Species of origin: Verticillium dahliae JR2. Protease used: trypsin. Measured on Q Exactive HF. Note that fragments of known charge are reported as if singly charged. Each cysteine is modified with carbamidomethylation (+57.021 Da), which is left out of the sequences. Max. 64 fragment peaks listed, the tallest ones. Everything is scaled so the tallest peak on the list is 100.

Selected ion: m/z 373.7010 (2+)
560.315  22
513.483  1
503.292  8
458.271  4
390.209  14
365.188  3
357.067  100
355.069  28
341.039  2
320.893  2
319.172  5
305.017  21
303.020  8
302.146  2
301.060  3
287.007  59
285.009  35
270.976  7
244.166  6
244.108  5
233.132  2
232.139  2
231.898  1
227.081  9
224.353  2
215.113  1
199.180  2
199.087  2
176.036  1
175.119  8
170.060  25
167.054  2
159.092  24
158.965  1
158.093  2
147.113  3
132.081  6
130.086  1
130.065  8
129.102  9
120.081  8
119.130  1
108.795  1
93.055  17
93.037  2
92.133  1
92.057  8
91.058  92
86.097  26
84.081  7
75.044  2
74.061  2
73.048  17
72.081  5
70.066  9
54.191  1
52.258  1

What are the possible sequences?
{"WGLASGR": "99%"}

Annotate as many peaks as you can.
y1 +R (175.119) | y2 +G (232.139) | y3 +S (319.172) | y4 +A (390.209) | y5 +L (503.292) | y6 +G (560.315) | b2 +WG (244.108) | y1-NH3 (158.093) | y2-NH3 (215.113) | y3-NH3 (302.146) | precursor-NH3^2+ (365.188) | immonium L/I (86.097) | immonium W (159.092)

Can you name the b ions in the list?
b2.

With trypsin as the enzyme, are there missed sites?
Zero missed sites.

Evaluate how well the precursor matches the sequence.
The theoretical value, m/z 373.7008, yields a relative error of +0.4 ppm.

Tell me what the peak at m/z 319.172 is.
The ion at m/z 319.172 is y3, corresponding to the last 3 residues (SGR), charge 1+.